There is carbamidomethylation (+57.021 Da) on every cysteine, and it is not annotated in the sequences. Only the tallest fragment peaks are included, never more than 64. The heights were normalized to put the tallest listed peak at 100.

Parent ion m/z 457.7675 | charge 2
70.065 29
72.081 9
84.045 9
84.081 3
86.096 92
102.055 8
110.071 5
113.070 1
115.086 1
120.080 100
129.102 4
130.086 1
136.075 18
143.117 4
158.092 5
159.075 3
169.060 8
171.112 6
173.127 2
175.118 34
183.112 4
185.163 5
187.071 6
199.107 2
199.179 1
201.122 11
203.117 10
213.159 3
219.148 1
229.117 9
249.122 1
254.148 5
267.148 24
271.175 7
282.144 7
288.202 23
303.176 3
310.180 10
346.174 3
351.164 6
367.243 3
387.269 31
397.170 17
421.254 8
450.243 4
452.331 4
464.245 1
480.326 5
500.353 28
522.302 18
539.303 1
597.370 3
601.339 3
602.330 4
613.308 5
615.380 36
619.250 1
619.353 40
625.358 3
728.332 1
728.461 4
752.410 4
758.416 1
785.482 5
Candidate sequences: {"EGLDLVIR": "likely", "EGLDLVLR": "unlikely"}
Marked peaks under the best match:
72.08 → imm V
84.05 → imm E-H2O
86.10 → imm L/I
102.06 → a1
143.12 → internal GL-CO
158.09 → y1-NH3
159.08 → a2
169.06 → b2-H2O
171.11 → internal GL
175.12 → y1
185.16 → internal LV-CO
187.07 → b2
201.12 → internal LD-CO
213.16 → internal LV
229.12 → internal LD
271.18 → y2-NH3
282.14 → b3-H2O
288.20 → y2
387.27 → y3
397.17 → b4-H2O
500.35 → y4
597.37 → y5-H2O
615.38 → y5
728.46 → y6
785.48 → y7

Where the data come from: Sample from Mytilus edulis. The sample: material: digestive gland mitochondria; extract: phosphoprotein enrichment; treatment: hypoxia-reoxygenation (10 min anoxia, 15 min reoxygenation). Protease: trypsin. Spectrometer: Q Exactive.